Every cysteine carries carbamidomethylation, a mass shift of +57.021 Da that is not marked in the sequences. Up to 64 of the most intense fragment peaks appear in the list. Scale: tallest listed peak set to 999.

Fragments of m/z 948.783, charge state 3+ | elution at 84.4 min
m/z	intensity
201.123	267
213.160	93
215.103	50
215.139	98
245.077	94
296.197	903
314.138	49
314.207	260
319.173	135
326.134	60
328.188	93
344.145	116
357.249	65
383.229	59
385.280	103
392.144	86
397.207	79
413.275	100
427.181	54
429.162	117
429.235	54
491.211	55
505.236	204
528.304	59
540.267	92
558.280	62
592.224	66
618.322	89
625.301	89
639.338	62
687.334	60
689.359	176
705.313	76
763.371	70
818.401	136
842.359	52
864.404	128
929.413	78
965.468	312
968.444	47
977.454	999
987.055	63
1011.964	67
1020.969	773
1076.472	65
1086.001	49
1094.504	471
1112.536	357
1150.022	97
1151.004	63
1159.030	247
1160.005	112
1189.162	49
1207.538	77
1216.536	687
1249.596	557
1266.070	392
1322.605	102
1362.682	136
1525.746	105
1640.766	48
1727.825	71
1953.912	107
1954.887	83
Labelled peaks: 977.454 (y17++) | 296.197 (b3-H2O) | 1020.969 (y18++) | 1216.536 (y21++) | 1249.596 (y11) | 1094.504 (y19++) | 1266.070 (y22++) | 1112.536 (y10) | 965.468 (y9) | 201.123 (b2) | 314.207 (b3) | 1159.030 (y20++) | 505.236 (y5) | 689.359 (y7) | 1362.682 (y12) | 818.401 (y8) | 319.173 (y3) | 864.404 (y15++) | 429.162 (internal PESD) | 344.145 (internal VDE) | 1953.912 (y17) | 1525.746 (y13) | 385.280 (a4) | 1322.605 (y23++) | 413.275 (b4) | 215.139 (internal TI) | 1150.022 (y20-H2O++) | 245.077 (internal DE) | 328.188 (internal IVD) | 213.160 (internal IV) | 618.322 (y6) | 625.301 (y11++) | 392.144 (internal DEF) | 1207.538 (y21-H2O++) | 705.313 (internal PESDYI) | 763.371 (y13++) | 1011.964 (y18-H2O++) | 592.224 (internal PESDY) | 639.338 (b6-H2O) | 326.134 (internal VDE-H2O) | 528.304 (b5) | 491.211 (internal VDEF) | 429.235 (internal TIVD) | 215.103 (internal VD) | 1086.001 (y19-NH3++) | 1640.766 (y14) | 968.444 (y17-H2O++)
Likeliest peptide: VTIVDEFSPESDYIHFFEALGEGSR
Posterior probability: 99%
Molecular formula: C129H186N30O43
Calculated monoisotopic mass: 2843.3290 Da
Explained intensity: 89%
Protein: Gelsolin-like domain-containing protein (PSYICH_LOCUS4368, A0A9P0G7W8)
Protein positions: 264-288
Species: Psylliodes chrysocephalus

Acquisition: The sample was sourced from Psylliodes chrysocephalus. Experimental condition: material: whole body, adult females (pool of 4). Proteins were subjected to digestion with trypsin. Tandem mass spectra were obtained on Q Exactive by means of HCD fragmentation.